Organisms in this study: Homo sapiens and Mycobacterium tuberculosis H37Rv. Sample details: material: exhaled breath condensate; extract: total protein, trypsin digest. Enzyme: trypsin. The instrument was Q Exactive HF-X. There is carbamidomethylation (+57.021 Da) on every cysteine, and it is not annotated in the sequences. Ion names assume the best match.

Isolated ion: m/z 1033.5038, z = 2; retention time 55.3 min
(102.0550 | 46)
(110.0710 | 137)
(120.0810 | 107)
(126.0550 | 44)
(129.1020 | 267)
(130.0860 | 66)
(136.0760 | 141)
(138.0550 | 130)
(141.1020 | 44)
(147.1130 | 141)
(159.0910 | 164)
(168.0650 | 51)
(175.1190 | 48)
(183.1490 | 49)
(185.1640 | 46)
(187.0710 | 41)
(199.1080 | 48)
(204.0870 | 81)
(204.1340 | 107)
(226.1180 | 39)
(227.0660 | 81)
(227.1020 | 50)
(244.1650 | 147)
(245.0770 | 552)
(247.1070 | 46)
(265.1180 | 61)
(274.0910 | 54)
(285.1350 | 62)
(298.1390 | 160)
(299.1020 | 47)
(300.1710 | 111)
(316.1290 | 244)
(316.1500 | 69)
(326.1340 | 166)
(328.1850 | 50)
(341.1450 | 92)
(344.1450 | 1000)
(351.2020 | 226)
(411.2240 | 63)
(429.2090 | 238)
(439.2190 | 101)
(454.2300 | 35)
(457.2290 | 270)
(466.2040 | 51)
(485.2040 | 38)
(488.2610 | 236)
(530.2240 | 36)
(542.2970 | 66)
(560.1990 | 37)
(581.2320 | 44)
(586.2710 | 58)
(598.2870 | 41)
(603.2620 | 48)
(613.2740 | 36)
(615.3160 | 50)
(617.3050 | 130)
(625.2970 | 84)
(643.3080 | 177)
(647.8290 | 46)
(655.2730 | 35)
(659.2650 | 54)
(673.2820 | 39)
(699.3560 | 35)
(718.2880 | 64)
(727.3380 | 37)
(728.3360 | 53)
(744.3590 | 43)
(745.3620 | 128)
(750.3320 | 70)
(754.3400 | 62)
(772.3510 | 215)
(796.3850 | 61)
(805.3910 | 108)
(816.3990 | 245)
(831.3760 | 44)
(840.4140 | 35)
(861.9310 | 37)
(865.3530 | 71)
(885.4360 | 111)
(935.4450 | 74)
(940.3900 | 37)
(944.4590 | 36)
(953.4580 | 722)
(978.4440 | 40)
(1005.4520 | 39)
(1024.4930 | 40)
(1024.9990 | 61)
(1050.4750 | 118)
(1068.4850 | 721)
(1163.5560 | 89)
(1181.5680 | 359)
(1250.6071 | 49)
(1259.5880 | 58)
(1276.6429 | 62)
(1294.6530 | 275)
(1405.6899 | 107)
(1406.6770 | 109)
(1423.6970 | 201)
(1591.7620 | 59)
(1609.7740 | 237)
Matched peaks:
b3: 344.1450
y8: 953.4580
y9: 1068.4850
b2: 245.0770
y10: 1181.5680
y11: 1294.6530
b4: 457.2290
y1-H2O: 129.1020
y7: 816.3990
int. WE: 316.1290
y13: 1609.7740
y4: 488.2610
y3: 351.2020
b6: 772.3510
y12: 1423.6970
b5: 643.3080
b3-H2O: 326.1340
immonium W: 159.0910
y1: 147.1130
immonium H: 110.0710
y5: 617.3050
y6: 745.3620
y9-H2O: 1050.4750
b7: 885.4360
int. IW: 300.1710
y12-NH3: 1406.6770
y13^2+: 805.3910
y2: 204.1340
immonium F: 120.0810
y12-H2O: 1405.6899
b4-H2O: 439.2190
y10-H2O: 1163.5560
b5-H2O: 625.2970
b2-H2O: 227.0660
y8-H2O: 935.4450
a3: 316.1500
y1-NH3: 130.0860
int. IWEL: 542.2970
b6-H2O: 754.3400
int. HF: 285.1350
y11-H2O: 1276.6429
parent-H2O^2+ 13C: 1024.9990
y13-H2O^2+: 796.3850
y13-H2O: 1591.7620
y6-NH3: 728.3360
int. HAQE: 466.2040
a5: 615.3160
int. DVI: 328.1850
b10: 1250.6071
y11^2+: 647.8290
a1: 102.0550
a6: 744.3590
parent-H2O^2+: 1024.4930
y14^2+: 861.9310
Likeliest peptide: EDVIWELLN(deam)HAQEHFGK (99%)
Elemental formula: C94H136N24O29
Calculated monoisotopic mass: 2064.9905 Da
Precursor error: +1.2 ppm
Species: Bos taurus
Order taken from the database: E1-D2